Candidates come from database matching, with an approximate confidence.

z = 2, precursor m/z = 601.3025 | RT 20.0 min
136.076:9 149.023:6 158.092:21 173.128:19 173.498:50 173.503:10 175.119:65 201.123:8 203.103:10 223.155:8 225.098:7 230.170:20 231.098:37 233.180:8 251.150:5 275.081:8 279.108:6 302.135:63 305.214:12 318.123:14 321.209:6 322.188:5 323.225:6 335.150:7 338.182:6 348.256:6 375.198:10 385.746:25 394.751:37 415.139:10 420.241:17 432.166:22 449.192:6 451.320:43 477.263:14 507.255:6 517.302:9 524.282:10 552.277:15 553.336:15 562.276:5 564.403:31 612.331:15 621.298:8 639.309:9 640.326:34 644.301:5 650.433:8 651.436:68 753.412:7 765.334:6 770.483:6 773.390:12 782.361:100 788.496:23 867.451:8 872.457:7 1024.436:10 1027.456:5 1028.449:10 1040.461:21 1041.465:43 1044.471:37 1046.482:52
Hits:
#1 (tmtpro)-DGYINC(cam)R (0.99)
Modified residues: a TMTpro tag on the N-terminus and carbamidomethylation on C6; Explained intensity: 30%; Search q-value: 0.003; Source protein: Calcium-binding protein 1 (Cabp1, O88751); Location: 170-176; Species: Rattus norvegicus; Neutral mass: 1200.590 Da; Residues whose order the peaks leave open: none
Annotation: 136.076: imm. Y | 158.092: y1-17 | 175.119: y1 | 305.214: cleaved tag | 318.123: y2-17 | 335.150: y2 | 420.241: b1 | 432.166: y3-17 | 449.192: y3 | 477.263: b2 | 562.276: y4 | 612.331: a3 | 640.326: b3 | 753.412: b4 | 765.334: y6-17 | 782.361: y6 | 867.451: b5

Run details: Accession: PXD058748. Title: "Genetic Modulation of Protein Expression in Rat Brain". This sample is of Rattus norvegicus origin. The digest was prepared with trypsin. Fragmentation was carried out by HCD, with Orbitrap Fusion as the instrument.